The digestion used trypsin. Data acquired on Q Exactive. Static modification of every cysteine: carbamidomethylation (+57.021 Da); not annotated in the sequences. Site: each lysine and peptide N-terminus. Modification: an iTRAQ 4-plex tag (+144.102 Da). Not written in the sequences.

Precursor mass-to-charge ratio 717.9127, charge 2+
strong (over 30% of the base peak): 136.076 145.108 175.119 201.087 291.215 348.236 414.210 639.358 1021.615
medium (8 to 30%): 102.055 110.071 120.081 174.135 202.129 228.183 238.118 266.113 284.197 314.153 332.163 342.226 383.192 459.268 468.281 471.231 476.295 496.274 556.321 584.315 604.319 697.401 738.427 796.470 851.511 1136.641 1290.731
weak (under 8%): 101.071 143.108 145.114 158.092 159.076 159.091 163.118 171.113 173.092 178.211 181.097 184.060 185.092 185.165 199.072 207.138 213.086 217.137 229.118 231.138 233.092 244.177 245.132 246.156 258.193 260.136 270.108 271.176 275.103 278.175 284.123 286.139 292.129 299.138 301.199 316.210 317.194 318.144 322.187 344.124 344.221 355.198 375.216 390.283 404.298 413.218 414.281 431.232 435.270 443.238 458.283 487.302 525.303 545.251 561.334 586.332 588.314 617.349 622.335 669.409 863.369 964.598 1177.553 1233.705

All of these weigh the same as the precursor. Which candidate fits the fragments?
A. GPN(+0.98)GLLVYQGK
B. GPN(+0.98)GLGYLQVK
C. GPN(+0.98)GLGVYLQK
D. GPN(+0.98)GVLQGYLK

Select A (GPN(+0.98)GLLVYQGK). A count of matched b and y ions gives 17 for A, 12 for B, 11 for C and 10 for D.

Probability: 0.99
Peak annotations: 101.071 -> immonium Q, 136.076 -> immonium Y, 145.108 -> tag ion, 171.113 -> int GL, 174.135 -> a1, 185.092 -> int PN(+0.98)-CO, 202.129 -> b1, 213.086 -> int PN(+0.98), 270.108 -> int PN(+0.98)G, 284.197 -> int GLL, 286.139 -> int N(+0.98)GL, 291.215 -> y1, 292.129 -> int YQ, 348.236 -> y2, 383.192 -> int PN(+0.98)GL, 414.210 -> b3, 443.238 -> a4, 458.283 -> y3-H2O, 459.268 -> y3-NH3, 471.231 -> b4, 476.295 -> y3, 496.274 -> int PN(+0.98)GLL, 556.321 -> a5, 584.315 -> b5, 617.349 -> y10++, 622.335 -> y4-NH3, 639.358 -> y4, 669.409 -> a6, 697.401 -> b6, 738.427 -> y5, 796.470 -> b7, 851.511 -> y6, 964.598 -> y7, 1021.615 -> y8, 1136.641 -> y9, 1233.705 -> y10